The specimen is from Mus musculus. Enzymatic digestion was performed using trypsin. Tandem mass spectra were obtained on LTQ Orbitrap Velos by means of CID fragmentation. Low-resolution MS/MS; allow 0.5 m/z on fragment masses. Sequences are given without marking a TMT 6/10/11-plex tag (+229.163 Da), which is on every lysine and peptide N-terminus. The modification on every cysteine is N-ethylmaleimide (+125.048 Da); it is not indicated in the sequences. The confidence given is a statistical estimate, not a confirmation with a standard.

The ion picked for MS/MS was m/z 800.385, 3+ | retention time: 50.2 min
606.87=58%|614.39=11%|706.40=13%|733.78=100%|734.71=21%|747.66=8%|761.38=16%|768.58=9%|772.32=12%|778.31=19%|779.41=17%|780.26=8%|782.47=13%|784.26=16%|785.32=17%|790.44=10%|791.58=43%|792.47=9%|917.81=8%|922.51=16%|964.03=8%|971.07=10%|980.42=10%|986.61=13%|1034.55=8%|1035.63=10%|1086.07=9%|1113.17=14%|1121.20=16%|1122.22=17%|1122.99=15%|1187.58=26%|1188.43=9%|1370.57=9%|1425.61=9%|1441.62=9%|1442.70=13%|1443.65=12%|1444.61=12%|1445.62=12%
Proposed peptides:
1. GVSGSCNIDVVCPEGDGRR	uncertain, 60%
2. none of these	uncertain, 40%
Precursor neutral mass: 2398.133 Da
Annotated peaks:
| m/z | ion |
|---|---|
| 606.87 | y10^2 |
| 778.31 | y13^2 |
| 964.03 | y16^2 |
| 1113.17 | b18^2 |
| 1187.58 | b9 |
| 1188.43 | b9 13C |